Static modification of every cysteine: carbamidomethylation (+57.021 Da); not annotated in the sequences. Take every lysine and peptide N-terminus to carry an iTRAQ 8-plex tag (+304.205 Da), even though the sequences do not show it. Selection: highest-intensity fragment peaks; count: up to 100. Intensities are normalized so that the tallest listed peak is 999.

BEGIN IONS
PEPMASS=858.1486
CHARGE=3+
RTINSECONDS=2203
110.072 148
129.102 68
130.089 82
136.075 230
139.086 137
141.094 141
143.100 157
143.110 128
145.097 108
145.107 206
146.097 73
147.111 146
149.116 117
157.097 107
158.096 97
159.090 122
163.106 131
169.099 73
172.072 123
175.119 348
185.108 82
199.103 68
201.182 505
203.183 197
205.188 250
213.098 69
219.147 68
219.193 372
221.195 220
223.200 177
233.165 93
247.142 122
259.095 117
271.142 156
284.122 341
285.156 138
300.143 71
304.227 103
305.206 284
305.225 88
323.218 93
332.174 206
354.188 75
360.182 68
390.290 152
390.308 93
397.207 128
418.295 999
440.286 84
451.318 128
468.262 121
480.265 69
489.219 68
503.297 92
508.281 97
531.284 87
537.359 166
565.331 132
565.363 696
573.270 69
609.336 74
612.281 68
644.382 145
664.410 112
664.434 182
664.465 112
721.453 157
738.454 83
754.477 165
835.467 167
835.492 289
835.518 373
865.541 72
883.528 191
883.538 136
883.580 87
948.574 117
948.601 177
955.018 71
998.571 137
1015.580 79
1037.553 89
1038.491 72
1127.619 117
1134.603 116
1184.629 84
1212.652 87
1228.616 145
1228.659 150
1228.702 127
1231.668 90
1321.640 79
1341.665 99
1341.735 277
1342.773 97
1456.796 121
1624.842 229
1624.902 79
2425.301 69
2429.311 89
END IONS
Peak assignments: 175.119 y(1) +R; 754.477 y(3) +FK; 883.528 y(4) +E; 998.571 y(5) +D; 1127.619 y(6) +E; 1228.659 y(7) +T; 1341.735 y(8) +I; 1624.842 y(11) +PAD; 955.018 y(14)++ +GNL; 418.295 b(1) +L; 565.363 b(2) +F; 664.434 b(3) +V; 721.453 b(4) +G; 835.492 b(5) +N; 948.574 b(6) +L; 390.308 a(1); 284.122 PAD internal; 285.156 GNL internal; 397.207 LPAD internal
Rank 1: LFVGNLPADITEDEFKR, 99%
Calculated mass: 2571.4158 Da; Precursor mass error: +3.2 ppm; Backbone bonds with an ion: 13 of 16; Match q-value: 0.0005; Source protein: RRM domain-containing protein (SFPQ, A0ABI7ZG06); Precursor neutral mass: 2571.424 Da

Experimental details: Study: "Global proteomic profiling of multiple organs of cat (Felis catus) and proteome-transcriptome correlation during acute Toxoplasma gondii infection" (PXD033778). This one is from Felis catus. The sample: time: 7 days post-infection. The peptides result from digestion with trypsin. The peptides were measured on TripleTOF 5600.